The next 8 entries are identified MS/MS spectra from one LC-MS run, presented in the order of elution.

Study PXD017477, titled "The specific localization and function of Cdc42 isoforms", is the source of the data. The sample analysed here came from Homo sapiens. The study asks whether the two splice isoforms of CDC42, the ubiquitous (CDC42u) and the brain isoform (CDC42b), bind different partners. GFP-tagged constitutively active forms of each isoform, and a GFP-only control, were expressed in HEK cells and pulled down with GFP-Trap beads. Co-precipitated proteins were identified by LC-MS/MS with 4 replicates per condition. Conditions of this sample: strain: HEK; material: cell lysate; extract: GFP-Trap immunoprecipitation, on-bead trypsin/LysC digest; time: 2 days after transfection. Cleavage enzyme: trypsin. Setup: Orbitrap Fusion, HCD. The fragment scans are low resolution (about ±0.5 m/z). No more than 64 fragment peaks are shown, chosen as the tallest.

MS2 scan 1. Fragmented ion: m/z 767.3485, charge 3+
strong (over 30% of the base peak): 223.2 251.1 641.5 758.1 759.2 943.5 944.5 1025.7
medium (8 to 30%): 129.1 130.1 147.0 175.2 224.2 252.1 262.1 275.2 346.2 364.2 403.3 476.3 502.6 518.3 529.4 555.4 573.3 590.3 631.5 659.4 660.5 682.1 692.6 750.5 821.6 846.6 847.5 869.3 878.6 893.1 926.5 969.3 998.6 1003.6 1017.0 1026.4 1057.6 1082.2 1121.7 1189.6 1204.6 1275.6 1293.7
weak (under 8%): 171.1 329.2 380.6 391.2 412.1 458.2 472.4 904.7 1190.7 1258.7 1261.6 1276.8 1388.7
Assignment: HILEDSCAELGESKEHMESR
Assignment confidence: good
Also possible: none found
Source protein: Splicing regulator SDE2 (SDE2, Q6IQ49)
Assignments: y1 at 175.2; y3 at 391.2; y5 at 659.4; y8 at 1003.6; y8²⁺ at 502.6; y10 at 1189.6; y16²⁺ at 904.7; y17²⁺ at 969.3; y18²⁺ at 1025.7; y19²⁺ at 1082.2; b2 at 251.1; b3 at 364.2; b8 at 869.3; b9 at 998.6; b15²⁺ at 821.6; b5-H2O at 590.3; a2 at 223.2; y2 or y4²⁺ at 262.1; y10 13C at 1190.7

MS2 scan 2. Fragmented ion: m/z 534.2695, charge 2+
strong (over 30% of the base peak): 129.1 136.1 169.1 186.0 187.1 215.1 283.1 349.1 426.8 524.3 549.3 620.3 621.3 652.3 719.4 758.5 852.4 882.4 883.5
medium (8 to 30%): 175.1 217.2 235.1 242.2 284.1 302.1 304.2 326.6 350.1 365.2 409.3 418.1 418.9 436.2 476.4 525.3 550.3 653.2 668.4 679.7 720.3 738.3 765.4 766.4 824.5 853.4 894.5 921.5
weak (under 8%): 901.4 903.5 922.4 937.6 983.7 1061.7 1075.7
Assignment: GQYVALACSR
Assignment confidence: good
Also possible: none found
Source protein: Nucleolar protein 9 (NOP9, Q86U38)
Assignments: y1 at 175.1; y3 at 365.2; y4 at 436.2; y5 at 549.3; y6 at 620.3; y7 at 719.4; y8 at 882.4; b2 at 186.0; b3 at 349.1; y4-H2O at 418.1; b2-NH3 at 169.1; immonium Y at 136.1; b3 13C at 350.1; y5 13C at 550.3; y6 13C at 621.3; y7 13C at 720.3; y8 13C at 883.5

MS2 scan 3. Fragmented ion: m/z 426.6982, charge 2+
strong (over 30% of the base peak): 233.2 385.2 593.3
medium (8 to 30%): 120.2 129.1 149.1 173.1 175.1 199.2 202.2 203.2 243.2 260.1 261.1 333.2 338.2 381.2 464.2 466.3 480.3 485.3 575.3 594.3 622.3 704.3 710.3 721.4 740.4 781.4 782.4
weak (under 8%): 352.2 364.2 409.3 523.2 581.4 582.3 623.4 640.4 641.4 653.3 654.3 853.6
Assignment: MQLVCCR
Assignment confidence: good
Also possible: none found
Source protein: DNA-dependent protein kinase catalytic subunit (PRKDC, P78527)
Assignments: y1 at 175.1; y3 at 381.2; y4 at 480.3; y5 at 593.3; y6 at 721.4; b2 at 260.1; b5 at 575.3; y3-NH3 at 364.2; y6-NH3 at 704.3; b2-NH3 at 243.2; y5 13C at 594.3

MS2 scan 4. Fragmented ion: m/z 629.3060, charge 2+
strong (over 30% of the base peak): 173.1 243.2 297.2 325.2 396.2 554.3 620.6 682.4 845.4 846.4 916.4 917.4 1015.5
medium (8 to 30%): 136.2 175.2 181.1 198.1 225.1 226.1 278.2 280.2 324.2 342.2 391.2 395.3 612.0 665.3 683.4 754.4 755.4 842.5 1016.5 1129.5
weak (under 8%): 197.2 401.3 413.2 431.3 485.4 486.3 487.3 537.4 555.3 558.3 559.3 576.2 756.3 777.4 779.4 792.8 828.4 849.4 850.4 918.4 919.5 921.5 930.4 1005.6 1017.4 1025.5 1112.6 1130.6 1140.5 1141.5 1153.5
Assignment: QNVAYQYLCR
Assignment confidence: good
Also possible: none found
Source protein: Ras GTPase-activating-like protein IQGAP3 (IQGAP3, Q86VI3)
Assignments: y1 at 175.2; y2 at 278.2; y3 at 391.2; y4 at 554.3; y5 at 682.4; y6 at 845.4; y7 at 916.4; y8 at 1015.5; y9 at 1129.5; b2 at 243.2; b3 at 342.2; b4 at 413.2; b5 at 576.2; y5-NH3 at 665.3; y6-NH3 at 828.4; y9-NH3 at 1112.6; b2-H2O at 225.1; b3-H2O at 324.2; b3-NH3 at 325.2; b4-H2O at 395.3; b4-NH3 at 396.2; b5-H2O at 558.3; b5-NH3 at 559.3; b7-H2O at 849.4; b7-NH3 at 850.4; precursor-H2O²⁺ at 620.6; immonium Y at 136.2; y4 13C at 555.3; y5 13C at 683.4; y6 13C at 846.4; y7 13C at 917.4; y8 13C at 1016.5; y9 13C at 1130.6

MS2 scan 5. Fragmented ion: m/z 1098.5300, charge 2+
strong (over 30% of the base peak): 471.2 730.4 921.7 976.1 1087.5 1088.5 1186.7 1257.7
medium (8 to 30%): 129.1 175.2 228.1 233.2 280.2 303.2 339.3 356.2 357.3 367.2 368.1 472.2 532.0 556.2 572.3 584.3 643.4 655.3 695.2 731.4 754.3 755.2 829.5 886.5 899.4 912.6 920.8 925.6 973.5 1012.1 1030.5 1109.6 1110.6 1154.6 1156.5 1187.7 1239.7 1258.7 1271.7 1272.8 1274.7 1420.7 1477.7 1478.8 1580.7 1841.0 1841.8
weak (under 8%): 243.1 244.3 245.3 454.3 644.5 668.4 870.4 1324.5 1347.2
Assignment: LNQPYCGYAVGGSGVSATPAQR
Assignment confidence: good
Also possible: none found
Source protein: NLR family member X1 (NLRX1, Q86UT6)
Assignments: y1 at 175.2; y2 at 303.2; y4 at 471.2; y5 at 572.3; y6 at 643.4; y7 at 730.4; y8 at 829.5; y9 at 886.5; y10 at 973.5; y11 at 1030.5; y12 at 1087.5; y13 at 1186.7; y14 at 1257.7; y15 at 1420.7; y16 at 1477.7; y17 at 1580.7; y19 at 1841.0; y19²⁺ at 920.8; b2 at 228.1; b3 at 356.2; b10 at 1109.6; y4-NH3 at 454.3; y14-H2O at 1239.7; y20-H2O²⁺ at 976.1; b3-NH3 at 339.3; y4 13C at 472.2; y6 13C at 644.5; y7 13C at 731.4; y12 13C at 1088.5; y13 13C at 1187.7; y14 13C at 1258.7; y16 13C at 1478.8; y19 13C at 1841.8

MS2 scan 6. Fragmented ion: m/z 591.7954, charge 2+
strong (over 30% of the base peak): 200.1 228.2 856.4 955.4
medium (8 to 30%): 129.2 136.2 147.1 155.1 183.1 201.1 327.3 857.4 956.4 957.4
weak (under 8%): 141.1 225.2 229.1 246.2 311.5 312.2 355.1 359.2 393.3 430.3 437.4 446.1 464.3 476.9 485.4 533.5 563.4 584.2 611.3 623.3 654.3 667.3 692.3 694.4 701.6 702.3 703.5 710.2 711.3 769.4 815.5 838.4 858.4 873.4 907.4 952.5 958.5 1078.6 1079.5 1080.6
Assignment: NIVSDCSAFVK
Assignment confidence: good
Also possible: none found
Source protein: Long-chain-fatty-acid--CoA ligase 1 (ACSL1, P33121)
Assignments: y1 at 147.1; y2 at 246.2; y3 at 393.3; y4 at 464.3; y6 at 654.3; y7 at 769.4; y8 at 856.4; y9 at 955.4; b2 at 228.2; b3 at 327.3; y1-H2O at 129.2; y8-H2O at 838.4; b7-NH3 at 702.3; a2 at 200.1; b7-NH3 13C at 703.5; y8 13C at 857.4; y9 13C at 956.4

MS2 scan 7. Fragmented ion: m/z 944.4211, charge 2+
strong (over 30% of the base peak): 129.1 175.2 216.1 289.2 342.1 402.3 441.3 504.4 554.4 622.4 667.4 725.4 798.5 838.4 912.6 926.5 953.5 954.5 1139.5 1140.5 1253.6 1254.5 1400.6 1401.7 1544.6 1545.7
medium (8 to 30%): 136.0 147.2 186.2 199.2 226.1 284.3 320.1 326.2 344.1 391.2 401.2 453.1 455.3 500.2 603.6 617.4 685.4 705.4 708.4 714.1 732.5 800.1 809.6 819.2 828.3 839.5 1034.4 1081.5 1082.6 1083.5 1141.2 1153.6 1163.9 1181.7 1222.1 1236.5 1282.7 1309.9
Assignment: SQQGSFNGEDICGYINR
Assignment confidence: good
Also possible: none found
Source protein: Espin-like protein (ESPNL, Q6ZVH7)
Assignments: y1 at 175.2; y2 at 289.2; y3 at 402.3; y5 at 622.4; y6 at 725.4; y7 at 838.4; y8 at 953.5; y9 at 1082.6; y10 at 1139.5; y11 at 1253.6; y12 at 1400.6; y14 at 1544.6; b2 at 216.1; b3 at 344.1; b4 at 401.2; y6-NH3 at 708.4; y11-NH3 at 1236.5; b2-NH3 at 199.2; b3-H2O at 326.2; b6-H2O at 617.4; immonium Y at 136.0; y7 13C at 839.5; y8 13C at 954.5; y9 13C at 1083.5; y10 13C at 1140.5; y11 13C at 1254.5; y12 13C at 1401.7; y14 13C at 1545.7

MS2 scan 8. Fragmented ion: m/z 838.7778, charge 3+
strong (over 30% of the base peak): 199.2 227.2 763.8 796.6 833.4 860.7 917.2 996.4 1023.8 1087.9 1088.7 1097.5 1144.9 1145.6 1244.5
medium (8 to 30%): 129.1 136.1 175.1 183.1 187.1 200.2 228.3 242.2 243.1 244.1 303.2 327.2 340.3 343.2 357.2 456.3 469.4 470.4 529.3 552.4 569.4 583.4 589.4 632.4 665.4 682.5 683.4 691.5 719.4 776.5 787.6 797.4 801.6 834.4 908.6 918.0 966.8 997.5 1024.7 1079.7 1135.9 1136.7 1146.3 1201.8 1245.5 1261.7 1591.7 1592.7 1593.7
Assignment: ILLENVLKPLHFTYNSCPEGAR
Assignment confidence: good
Also possible: none found
Source protein: Ubiquitin-protein ligase E3C (UBE3C, Q15386)
Assignments: y1 at 175.1; y3 at 303.2; y5 at 529.3; y6 at 632.4; y7 at 719.4; y8 at 833.4; y9 at 996.4; y10 at 1097.5; y11 at 1244.5; y12²⁺ at 691.5; y14 at 1591.7; y14²⁺ at 796.6; y15²⁺ at 860.7; y16²⁺ at 917.2; y17²⁺ at 966.8; y18²⁺ at 1023.8; y19²⁺ at 1087.9; y20²⁺ at 1144.9; y20³⁺ at 763.8; b2 at 227.2; b3 at 340.3; b4 at 469.4; b5 at 583.4; y14-H2O²⁺ at 787.6; b6-NH3 at 665.4; a2 at 199.2; b6 or y12-H2O²⁺ at 682.5; immonium Y at 136.1; y8 13C at 834.4; y9 13C at 997.5; y11 13C at 1245.5; y14 13C at 1592.7